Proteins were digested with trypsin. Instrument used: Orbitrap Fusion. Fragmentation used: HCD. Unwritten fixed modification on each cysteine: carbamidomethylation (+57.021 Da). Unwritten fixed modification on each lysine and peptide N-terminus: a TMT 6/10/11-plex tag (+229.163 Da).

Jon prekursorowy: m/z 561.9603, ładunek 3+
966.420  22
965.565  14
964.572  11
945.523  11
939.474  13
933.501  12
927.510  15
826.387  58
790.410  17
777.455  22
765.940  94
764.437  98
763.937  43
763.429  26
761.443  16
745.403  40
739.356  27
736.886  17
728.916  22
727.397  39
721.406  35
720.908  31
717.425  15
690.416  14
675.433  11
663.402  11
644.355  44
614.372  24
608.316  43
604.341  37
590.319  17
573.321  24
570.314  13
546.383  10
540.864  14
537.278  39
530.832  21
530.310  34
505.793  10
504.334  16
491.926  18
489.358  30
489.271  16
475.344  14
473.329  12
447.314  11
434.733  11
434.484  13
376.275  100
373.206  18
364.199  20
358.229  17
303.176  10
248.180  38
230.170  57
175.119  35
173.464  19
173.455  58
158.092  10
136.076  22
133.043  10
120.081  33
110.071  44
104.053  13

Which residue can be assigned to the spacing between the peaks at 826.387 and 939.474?
That is a gap of 113.087, so it matches leucine or isoleucine (L/I) (residue mass 113.084).

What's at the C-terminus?
Arginine (R).

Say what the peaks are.
175.119 y(1), 303.176 y(3), 537.278 y(5), 608.316 y(6), 739.356 y(7), 826.387 y(8), 939.474 y(9), 358.229 b(2), 573.321 b(5), 644.355 b(6), 745.403 b(7), 945.523 b(9), 158.092 y(1)-NH3, 727.397 b(7)-H2O, 927.510 b(9)-H2O, 373.206 int SATL, 104.053 Imm-M, 136.076 Imm-Y, 230.170 tag ion

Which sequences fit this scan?
AGAGSATLSMAYAGAR
Reliability: 99%
Other candidates: n/a

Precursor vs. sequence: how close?
The theoretical value, m/z 561.9610, yields a relative error of -1.3 ppm.

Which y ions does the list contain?
y1, y3, y5, y6, y7, y8 and y9.